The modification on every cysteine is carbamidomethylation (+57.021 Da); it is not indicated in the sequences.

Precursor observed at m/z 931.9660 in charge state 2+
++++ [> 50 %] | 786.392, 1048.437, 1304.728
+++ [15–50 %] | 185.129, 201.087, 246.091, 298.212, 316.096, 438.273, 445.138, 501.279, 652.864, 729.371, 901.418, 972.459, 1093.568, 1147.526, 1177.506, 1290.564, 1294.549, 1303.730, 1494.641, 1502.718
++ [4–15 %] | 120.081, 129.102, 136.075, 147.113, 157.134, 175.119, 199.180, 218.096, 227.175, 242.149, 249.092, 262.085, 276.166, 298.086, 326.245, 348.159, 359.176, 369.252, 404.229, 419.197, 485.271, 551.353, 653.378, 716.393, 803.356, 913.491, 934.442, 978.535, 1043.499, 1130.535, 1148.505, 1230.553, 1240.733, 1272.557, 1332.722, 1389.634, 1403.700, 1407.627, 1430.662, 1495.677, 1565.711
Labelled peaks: 147.113 y1 +K, 404.229 y3 +AW, 1048.437 y8, 1147.526 y9 +V, 1294.549 y10 +M(+15.99), 1407.627 y11 +I, 1494.641 y12 +S, 1565.711 y13 +A, 185.129 b2 +AL, 298.212 b3 +I, 369.252 b4 +A, 716.393 b7 +SIM(+15.99), 129.102 y1-H2O, 1230.553 y10-CH4SO, 1389.634 y11-H2O, 1430.662 y12-CH4SO, 438.273 b5-H2O, 551.353 b6-H2O, 157.134 a2, 348.159 int SIM(+15.99), 419.197 int ASIM(+15.99)
Plausible peptides: {"ALIASIM(+15.99)VPCEEEAWK": "90%"}
Modified residues: oxidation on M7; Molecular formula: C82H131N19O26S2; Precursor mass error: +11.8 ppm; Share of listed intensity explained: 34%; Order not fixed by the main ion series: A1-L2, P9-E13, A14-W15
Apparently also in the isolation window: NMITGAAQM(+15.99)DGAILVCSAADGPMPQTR, 3+, precursor 931.43. Ions: 175.119 y1, 246.091 b2, 276.166 y2, 359.176 b3, 501.279 y4, 729.371 y6, 786.392 y7, 901.418 y8, 972.459 y9, 1043.499 y10, 1290.564 y12, 1502.718 y14

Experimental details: FASP (pure cultures, matrix 1) or S-Trap (matrices 2, 3) lysis and tryptic digestion, C18 desalting; peptides mixed at defined ratios; 1 µg on 75 cm C18 nanoLC, 140 min gradient, Orbitrap Exploris 480 DDA top15. The proteins underwent trypsin digestion. The measurements used Orbitrap Exploris 480 as the mass spectrometer and HCD for fragmentation.